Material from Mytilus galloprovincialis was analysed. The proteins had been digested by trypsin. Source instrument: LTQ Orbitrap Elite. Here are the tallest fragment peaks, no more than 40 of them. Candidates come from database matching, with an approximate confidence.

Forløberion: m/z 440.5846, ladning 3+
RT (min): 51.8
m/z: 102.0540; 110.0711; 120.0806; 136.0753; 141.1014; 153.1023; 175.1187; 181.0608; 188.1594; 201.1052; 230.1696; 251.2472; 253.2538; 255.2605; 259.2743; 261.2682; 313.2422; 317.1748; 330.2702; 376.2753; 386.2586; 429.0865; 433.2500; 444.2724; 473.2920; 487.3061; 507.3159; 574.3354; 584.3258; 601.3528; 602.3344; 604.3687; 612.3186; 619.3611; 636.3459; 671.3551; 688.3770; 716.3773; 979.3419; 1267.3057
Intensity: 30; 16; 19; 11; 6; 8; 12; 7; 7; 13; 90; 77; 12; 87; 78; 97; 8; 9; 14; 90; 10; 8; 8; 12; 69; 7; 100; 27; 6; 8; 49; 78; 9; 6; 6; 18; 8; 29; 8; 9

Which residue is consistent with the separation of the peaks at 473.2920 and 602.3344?
The gap is 129.0424, which matches glutamate (E), residue mass 129.0426.

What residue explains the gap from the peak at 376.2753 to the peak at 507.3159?
They sit 131.0406 apart, and that matches methionine (M) (residue mass 131.0405).

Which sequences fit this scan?
DK(tmt)ENPMK(tmt) (almost certain, 99%)

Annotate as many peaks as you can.
102.0540 E immonium | 230.1696 intact tag | 376.2753 y1 | 473.2920 b2 | 507.3159 y2 | 574.3354 a3 | 584.3258 b3-H2O | 601.3528 int K(tmt)EN | 602.3344 b3 | 604.3687 y3 | 716.3773 b4

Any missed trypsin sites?
Yes, 1; the enzyme did not cut after K2.